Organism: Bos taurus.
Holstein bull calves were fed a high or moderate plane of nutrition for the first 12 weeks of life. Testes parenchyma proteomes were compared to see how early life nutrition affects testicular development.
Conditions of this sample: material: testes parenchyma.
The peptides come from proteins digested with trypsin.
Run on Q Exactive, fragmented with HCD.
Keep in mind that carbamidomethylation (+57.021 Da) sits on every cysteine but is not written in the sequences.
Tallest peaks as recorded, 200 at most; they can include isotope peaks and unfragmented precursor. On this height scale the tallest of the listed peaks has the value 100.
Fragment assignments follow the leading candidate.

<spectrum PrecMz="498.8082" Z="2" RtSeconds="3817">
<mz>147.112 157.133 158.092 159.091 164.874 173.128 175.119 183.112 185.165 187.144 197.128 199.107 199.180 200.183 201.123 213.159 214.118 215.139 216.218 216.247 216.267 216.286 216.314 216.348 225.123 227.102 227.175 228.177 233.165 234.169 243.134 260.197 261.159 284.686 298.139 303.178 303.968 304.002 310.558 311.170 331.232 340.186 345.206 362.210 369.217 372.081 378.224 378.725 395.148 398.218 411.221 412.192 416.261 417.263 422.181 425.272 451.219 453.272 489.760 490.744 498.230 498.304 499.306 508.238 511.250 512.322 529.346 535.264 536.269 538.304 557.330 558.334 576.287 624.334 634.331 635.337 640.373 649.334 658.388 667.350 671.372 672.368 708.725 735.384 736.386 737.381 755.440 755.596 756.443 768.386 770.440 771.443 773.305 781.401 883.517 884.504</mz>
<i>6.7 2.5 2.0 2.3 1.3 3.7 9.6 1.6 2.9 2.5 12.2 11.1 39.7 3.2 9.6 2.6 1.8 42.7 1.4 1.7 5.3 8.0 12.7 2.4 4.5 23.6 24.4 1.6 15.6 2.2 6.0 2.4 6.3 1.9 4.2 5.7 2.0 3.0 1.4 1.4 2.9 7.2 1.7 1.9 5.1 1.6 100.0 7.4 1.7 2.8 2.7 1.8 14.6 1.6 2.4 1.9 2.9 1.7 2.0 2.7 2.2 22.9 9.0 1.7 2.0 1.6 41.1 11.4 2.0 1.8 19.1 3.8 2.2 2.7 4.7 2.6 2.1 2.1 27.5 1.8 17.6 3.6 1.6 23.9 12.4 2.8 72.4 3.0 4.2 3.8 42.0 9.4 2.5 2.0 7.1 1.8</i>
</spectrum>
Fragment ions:
| m/z | ion |
|---|---|
| 147.112 | y1+ +K |
| 260.197 | y2+ +L |
| 331.232 | y3+ +A |
| 557.330 | y5+ +PE |
| 671.372 | y6+ +N |
| 770.440 | y7+ +V |
| 883.517 | y8+ +L |
| 227.175 | b2+ +LL |
| 199.180 | a2+ |
| 298.139 | int(PEA) |
| 311.170 | int(VNP) |
| 411.221 | int(PEAL) |
| 200.183 | a2+ M+1 |
| 228.177 | b2+ M+1 |
| 558.334 | y5+ M+1 |
| 771.443 | y7+ M+1 |
Peptide: LLVNPEALK
Confidence in the match: 99%
Next best: nothing close
Modified residues: none
Error: +0.3 ppm
Matched intensity: 22%
Bond coverage: 7 of 8
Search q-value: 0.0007
Residues whose order the peaks leave open: P5-E6
Another precursor seems to contribute: ELPELLQR (2+, m/z 499.29): y1+ 175.119, b2+ 243.134, y2+ 303.178, b3+ 340.186, y3+ 416.261, y4+ 529.346, y5+ 658.388, y6+ 755.440